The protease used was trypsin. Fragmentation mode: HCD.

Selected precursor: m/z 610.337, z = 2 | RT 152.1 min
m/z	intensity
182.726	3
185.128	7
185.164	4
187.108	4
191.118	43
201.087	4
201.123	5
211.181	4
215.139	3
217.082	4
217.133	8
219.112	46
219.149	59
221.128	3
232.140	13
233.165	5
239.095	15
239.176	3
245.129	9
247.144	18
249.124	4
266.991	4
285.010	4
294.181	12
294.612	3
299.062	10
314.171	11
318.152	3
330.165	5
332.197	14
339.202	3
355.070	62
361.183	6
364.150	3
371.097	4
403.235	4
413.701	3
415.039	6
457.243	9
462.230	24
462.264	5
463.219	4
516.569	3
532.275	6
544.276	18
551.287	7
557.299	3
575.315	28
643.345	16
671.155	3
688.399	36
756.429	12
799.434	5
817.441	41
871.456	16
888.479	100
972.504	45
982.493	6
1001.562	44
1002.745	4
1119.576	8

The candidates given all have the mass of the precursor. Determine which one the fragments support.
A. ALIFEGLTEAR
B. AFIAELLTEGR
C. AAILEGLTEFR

B. Matched ions (b and y): 1 for A, 12 for B and 0 for C.

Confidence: 99%
Peak identities: 232.14 = y2, 361.18 = y3, 462.23 = y4, 575.32 = y5, 688.40 = y6, 817.44 = y7, 888.48 = y8, 1001.56 = y9, 219.11 = b2, 332.20 = b3, 403.24 = b4, 532.28 = b5, 557.30 = y5-H2O, 799.43 = y7-H2O, 871.46 = y8-NH3, 191.12 = a2, 185.13 = int IA, 201.09 = int AE, 215.14 = int LT, 314.17 = int IAE
Likely also present: VFTDIVSYFK (2+), giving 247.14 = b2, 294.18 = y2, 457.24 = y3, 463.22 = b4, 544.28 = y4, 643.35 = y5, 756.43 = y6, 972.50 = y8, 1119.58 = y9